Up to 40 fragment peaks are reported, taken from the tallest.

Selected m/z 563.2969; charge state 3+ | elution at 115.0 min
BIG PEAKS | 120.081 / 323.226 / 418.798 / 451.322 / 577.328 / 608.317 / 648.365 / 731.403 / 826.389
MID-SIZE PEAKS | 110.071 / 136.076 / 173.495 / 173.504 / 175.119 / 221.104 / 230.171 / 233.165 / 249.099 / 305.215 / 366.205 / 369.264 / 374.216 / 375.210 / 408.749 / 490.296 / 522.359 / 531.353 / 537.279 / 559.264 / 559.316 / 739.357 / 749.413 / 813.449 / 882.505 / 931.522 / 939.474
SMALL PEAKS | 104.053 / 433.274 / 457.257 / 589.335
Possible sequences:
1. [+304.2071]-GAGSATLSMAYAGAR (secure, 99%)
Modified residues: a TMTpro tag on the N-terminus
Calculated mass: 1686.8684 Da
Explained intensity: 48%
Bond coverage: 11 of 14
Protein match: Malate dehydrogenase, mitochondrial (Mdh2, P08249)
Location: 243-257
Taxon: Mus musculus
Precursor neutral mass: 1686.869 Da
Order not fixed by the main ion series: G1-A2, A12-A14
Fragment matches:
104.053 immonium M
136.076 immonium Y
175.119 y1
305.215 tag ion
374.216 y4
433.274 b2
490.296 b3
537.279 y5
559.316 b4-18
577.328 b4
608.317 y6
648.365 b5
731.403 b6-18
739.357 y7
749.413 b6
826.389 y8
931.522 b8-18
939.474 y9

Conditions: The sample was prepared from Mus musculus. The protease used was trypsin. Mass spectrometer: Orbitrap Fusion. Fragmentation method: HCD.